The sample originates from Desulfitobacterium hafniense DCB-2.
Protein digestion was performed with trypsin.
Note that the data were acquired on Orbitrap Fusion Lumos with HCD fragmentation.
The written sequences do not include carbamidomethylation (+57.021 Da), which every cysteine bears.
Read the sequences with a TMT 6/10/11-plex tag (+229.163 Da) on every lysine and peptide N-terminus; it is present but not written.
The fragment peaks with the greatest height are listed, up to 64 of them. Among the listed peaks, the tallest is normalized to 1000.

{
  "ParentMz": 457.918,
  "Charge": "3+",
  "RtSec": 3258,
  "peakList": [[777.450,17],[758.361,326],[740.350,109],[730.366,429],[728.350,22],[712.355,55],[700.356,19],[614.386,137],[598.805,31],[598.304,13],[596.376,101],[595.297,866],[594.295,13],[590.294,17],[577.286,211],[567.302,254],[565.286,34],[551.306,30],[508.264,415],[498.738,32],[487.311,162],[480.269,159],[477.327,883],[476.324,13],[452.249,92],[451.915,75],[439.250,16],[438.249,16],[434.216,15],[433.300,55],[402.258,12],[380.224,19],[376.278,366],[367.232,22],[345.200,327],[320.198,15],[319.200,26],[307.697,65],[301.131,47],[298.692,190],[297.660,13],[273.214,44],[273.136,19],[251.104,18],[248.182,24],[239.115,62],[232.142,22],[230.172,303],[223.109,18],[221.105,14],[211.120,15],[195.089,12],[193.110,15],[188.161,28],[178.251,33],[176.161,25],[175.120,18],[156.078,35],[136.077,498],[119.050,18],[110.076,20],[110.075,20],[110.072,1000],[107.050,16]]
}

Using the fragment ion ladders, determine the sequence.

Neutral precursor mass: 1370.732 Da, from m/z 457.918 at charge 3+.

y series, C-terminal residue first, counted from water plus a proton (19.018):
y1 376.278: +357.260 = K(+229.16)
y2 477.327: +101.049 = T
y3 614.386: +137.059 = H
y4 777.450: +163.064 = Y
Remainder from the last y ion to MH+: 594.29 = a gap that this step does not resolve

With a proton (1.007) as the starting point, the b ladder from the N-terminus reads:
b1 345.200: +344.193 = D with the terminal +229.16
b2 508.264: +163.064 = Y
b3 595.297: +87.033 = S
b4 758.361: +163.064 = Y
Difference between MH+ less water and the last b ion: 595.37 = a gap that this step does not resolve

The match is the peptide DYSYHTK. Its calculated mass is 1370.724 Da.

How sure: high, 99%
Peak labels:
m/z 110.072: imm H
m/z 136.077: imm Y
m/z 211.120: int(HT-CO)
m/z 221.105: int(HT-H2O)
m/z 223.109: int(YS-CO)
m/z 230.172: whole tag
m/z 239.115: int(HT)
m/z 251.104: int(YS)
m/z 273.136: int(YH-CO)
m/z 298.692: y3-H2O(2+)
m/z 301.131: int(YH)
m/z 307.697: y3(2+)
m/z 345.200: b1
m/z 376.278: y1
m/z 380.224: y4-H2O(2+)
m/z 451.915: p-H2O(3+)
m/z 452.249: p-H2O(3+) isotope
m/z 477.327: y2
m/z 480.269: a2
m/z 498.738: b6(2+)
m/z 508.264: b2
m/z 567.302: a3
m/z 577.286: b3-H2O
m/z 595.297: b3
m/z 596.376: y3-H2O
m/z 614.386: y3
m/z 730.366: a4
m/z 740.350: b4-H2O
m/z 758.361: b4
m/z 777.450: y4